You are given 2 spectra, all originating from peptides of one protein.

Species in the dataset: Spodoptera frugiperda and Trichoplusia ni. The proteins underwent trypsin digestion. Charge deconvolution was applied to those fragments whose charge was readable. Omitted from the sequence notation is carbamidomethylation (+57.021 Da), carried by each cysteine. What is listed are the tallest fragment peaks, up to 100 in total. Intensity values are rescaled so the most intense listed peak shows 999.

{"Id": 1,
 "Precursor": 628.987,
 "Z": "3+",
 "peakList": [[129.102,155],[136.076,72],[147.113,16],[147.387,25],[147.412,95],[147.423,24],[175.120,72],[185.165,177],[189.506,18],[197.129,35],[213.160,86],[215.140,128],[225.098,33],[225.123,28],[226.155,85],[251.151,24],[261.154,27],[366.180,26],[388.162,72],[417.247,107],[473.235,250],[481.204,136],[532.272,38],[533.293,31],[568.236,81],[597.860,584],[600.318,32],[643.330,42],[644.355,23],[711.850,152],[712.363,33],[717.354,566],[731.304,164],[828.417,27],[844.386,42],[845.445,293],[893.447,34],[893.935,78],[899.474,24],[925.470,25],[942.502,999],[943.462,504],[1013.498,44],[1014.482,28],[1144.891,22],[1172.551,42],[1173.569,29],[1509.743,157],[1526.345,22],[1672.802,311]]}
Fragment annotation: 175.120 -> y1 +R | 417.247 -> y3 +IE | 532.272 -> y4 +D | 717.354 -> y6 +GQ | 845.445 -> y7 +K | 942.502 -> y8 +P | 1172.551 -> y10 +DD | 643.330 -> y11(2+) +L | 711.850 -> y12(2+) +H | 1509.743 -> y13 +S | 1672.802 -> y14 +Y | 893.447 -> y15(2+) +L | 213.160 -> b2 +VL | 600.318 -> b5 +YSH | 828.417 -> b7 +LD | 943.462 -> b8 +D | 925.470 -> y8-NH3 | 185.165 -> a2 | 225.098 -> int. SH | 226.155 -> int. PK | 251.151 -> int. HL | 366.180 -> int. HLD | 388.162 -> int. YSH | 481.204 -> int. HLDD | 136.076 -> Imm-Y
Matches:
* VLYSHLDDPKGQDIER: high

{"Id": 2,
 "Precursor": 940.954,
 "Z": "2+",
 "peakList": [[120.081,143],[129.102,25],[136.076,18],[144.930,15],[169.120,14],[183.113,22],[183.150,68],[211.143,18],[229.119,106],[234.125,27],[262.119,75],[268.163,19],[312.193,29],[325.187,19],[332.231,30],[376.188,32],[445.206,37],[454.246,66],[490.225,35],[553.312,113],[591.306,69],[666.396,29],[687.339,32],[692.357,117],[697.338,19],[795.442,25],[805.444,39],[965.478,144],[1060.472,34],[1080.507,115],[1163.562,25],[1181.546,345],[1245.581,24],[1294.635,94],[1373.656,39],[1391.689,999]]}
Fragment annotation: 332.231 -> y3 +GKK | 591.306 -> y6 +GSD | 692.357 -> y7 +T | 805.444 -> y8 +L | 965.478 -> y9 +C | 1080.507 -> y10 +D | 1181.546 -> y11 +T | 1294.635 -> y12 +L | 1391.689 -> y13 +P | 229.119 -> b2 +LD | 376.188 -> b3 +F | 490.225 -> b4 +N | 129.102 -> y1-H2O | 687.339 -> y13-H2O(2+) | 183.150 -> int. PL-CO | 211.143 -> int. PL | 234.125 -> int. FN-CO | 262.119 -> int. FN | 312.193 -> int. PLT | 325.187 -> int. NPL | 120.081 -> Imm-F
Matches:
* LDFNPLTDCLTGSDGKK: high

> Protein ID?
Aconitate hydratase, mitochondrial (LOC113494725, A0A7E5VL02, Trichoplusia ni).

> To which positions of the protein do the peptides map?
VLYSHLDDPKGQDIER (75-90), LDFNPLTDCLTGSDGKK (511-527).

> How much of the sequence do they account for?
Sequence coverage: 33/788 residues, 4%.